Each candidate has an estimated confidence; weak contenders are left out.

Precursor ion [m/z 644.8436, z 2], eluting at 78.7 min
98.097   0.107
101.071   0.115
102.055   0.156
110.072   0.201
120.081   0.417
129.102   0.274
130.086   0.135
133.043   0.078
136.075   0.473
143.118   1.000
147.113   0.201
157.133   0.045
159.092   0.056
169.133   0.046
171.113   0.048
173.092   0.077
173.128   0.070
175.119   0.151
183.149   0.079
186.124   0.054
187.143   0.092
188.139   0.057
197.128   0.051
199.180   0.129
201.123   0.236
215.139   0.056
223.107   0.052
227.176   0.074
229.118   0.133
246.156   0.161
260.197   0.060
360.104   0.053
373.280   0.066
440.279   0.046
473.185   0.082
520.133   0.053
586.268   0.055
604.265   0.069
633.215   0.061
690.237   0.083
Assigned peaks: y1 at 147.113, y2 at 260.197, y3 at 373.280, b1 at 171.113, b5 at 690.237, y1-H2O at 129.102, y1-NH3 at 130.086, a1 at 143.118, int DDE at 360.104, int DDEL at 473.185, int C(cam)DDE at 520.133, immonium E at 102.055, immonium C(cam) at 133.043
Matches:
1. (cam)-IC(cam)DDELILIK (confidence 75%)
2. something unlisted (confidence 25%)
Measured neutral mass: 1287.673 Da

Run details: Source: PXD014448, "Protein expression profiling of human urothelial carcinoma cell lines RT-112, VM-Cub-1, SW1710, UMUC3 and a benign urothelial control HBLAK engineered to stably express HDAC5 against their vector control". Sample origin: Homo sapiens. Sample details: strain: VM-CUB-1; material: cultured cells; genotype: empty vector control; health: urothelial carcinoma; medium: DMEM GlutaMAX with 10% fetal calf serum. Protein digestion was performed with trypsin. Acquired on Q Exactive with HCD.